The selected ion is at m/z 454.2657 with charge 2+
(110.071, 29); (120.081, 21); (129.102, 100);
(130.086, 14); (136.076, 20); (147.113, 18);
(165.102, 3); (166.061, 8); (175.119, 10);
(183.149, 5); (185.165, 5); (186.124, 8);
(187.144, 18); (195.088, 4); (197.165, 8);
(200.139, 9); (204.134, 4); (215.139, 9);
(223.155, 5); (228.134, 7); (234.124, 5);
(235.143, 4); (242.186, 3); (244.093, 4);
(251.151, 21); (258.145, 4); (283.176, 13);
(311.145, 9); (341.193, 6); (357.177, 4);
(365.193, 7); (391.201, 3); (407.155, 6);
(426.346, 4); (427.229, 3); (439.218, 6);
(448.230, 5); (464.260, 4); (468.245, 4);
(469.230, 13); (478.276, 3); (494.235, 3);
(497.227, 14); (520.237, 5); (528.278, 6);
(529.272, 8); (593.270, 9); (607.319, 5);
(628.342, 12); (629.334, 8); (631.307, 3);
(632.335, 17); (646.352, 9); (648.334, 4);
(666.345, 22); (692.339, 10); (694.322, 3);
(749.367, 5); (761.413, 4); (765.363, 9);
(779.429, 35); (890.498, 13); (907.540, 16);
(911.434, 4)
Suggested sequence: KLNLYEK
Posterior probability: 0.55
Observed mass: 906.517 Da
Ions assigned:
(110.071, 29) (none); (120.081, 21) (none); (129.102, 100) (y1-H2O);
(130.086, 14) (y1-NH3); (136.076, 20) (Imm-Y); (147.113, 18) (y1);
(165.102, 3) (none); (166.061, 8) (none); (175.119, 10) (none);
(183.149, 5) (none); (185.165, 5) (none); (186.124, 8) (none);
(187.144, 18) (none); (195.088, 4) (none); (197.165, 8) (none);
(200.139, 9) (none); (204.134, 4) (none); (215.139, 9) (none);
(223.155, 5) (none); (228.134, 7) (none); (234.124, 5) (none);
(235.143, 4) (none); (242.186, 3) (b2); (244.093, 4) (none);
(251.151, 21) (none); (258.145, 4) (y2-H2O); (283.176, 13) (none);
(311.145, 9) (none); (341.193, 6) (none); (357.177, 4) (none);
(365.193, 7) (none); (391.201, 3) (none); (407.155, 6) (none);
(426.346, 4) (none); (427.229, 3) (none); (439.218, 6) (y3);
(448.230, 5) (none); (464.260, 4) (none); (468.245, 4) (none);
(469.230, 13) (none); (478.276, 3) (none); (494.235, 3) (none);
(497.227, 14) (none); (520.237, 5) (none); (528.278, 6) (none);
(529.272, 8) (none); (593.270, 9) (none); (607.319, 5) (none);
(628.342, 12) (none); (629.334, 8) (none); (631.307, 3) (none);
(632.335, 17) (none); (646.352, 9) (none); (648.334, 4) (y5-H2O);
(666.345, 22) (y5); (692.339, 10) (none); (694.322, 3) (none);
(749.367, 5) (none); (761.413, 4) (b6); (765.363, 9) (none);
(779.429, 35) (y6); (890.498, 13) (none); (907.540, 16) (none);
(911.434, 4) (none)

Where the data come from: The proteins had been digested by trypsin. MS used: Orbitrap Exploris 480.